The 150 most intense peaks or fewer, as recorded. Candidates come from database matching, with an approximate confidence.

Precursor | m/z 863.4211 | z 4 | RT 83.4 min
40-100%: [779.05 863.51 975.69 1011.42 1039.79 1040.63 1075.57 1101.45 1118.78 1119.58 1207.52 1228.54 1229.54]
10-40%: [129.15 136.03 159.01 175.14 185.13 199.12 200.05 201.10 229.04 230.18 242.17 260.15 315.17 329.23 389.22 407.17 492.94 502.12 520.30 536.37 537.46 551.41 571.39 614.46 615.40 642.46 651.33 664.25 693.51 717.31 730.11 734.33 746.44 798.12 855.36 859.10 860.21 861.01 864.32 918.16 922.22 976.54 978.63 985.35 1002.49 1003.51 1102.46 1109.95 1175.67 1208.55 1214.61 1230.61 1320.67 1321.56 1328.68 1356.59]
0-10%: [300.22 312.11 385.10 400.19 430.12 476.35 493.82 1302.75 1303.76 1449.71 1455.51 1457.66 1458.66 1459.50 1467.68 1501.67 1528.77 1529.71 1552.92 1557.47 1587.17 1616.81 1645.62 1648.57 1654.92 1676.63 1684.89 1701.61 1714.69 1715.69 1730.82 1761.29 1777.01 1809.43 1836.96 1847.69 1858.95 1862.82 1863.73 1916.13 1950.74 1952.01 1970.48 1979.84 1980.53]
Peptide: ESWQDKVEVLSAGADDYVTKPFHIEEVMAR(cit)
Estimated probability: 30%
Not ruled out: anything else - 70%
Precursor neutral mass: 3449.655 Da
Marked peaks: immonium Y at 136.03, immonium W at 159.01, b2-H2O at 199.12, y2-H2O at 229.04, b3-H2O at 385.10, b8++ at 502.12, b9++ at 551.41, y10++ at 615.40, b11++ or y16+++ at 651.33, y6-H2O or y19+++ at 717.31, y12++ at 730.11, y20+++ or a6 at 746.44, b7-H2O at 855.36, precursor-H2O++++ at 859.10, y14++ at 861.01, y15++ at 918.16, y16++ at 975.69, y8 at 985.35, b8 at 1002.49, b8 isotope at 1003.51, y17++ at 1011.42, y18++ at 1039.79, y19++ at 1075.57, b9 at 1101.45, b9 isotope at 1102.46, y20-H2O++ at 1109.95, y20++ at 1118.78, y21++ at 1175.67, b10 at 1214.61, b16 at 1730.82

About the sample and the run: The peptides result from digestion with trypsin. Peptides were fragmented with HCD and the spectra were recorded on Orbitrap Fusion. Low-resolution MS/MS; allow 0.5 m/z on fragment masses.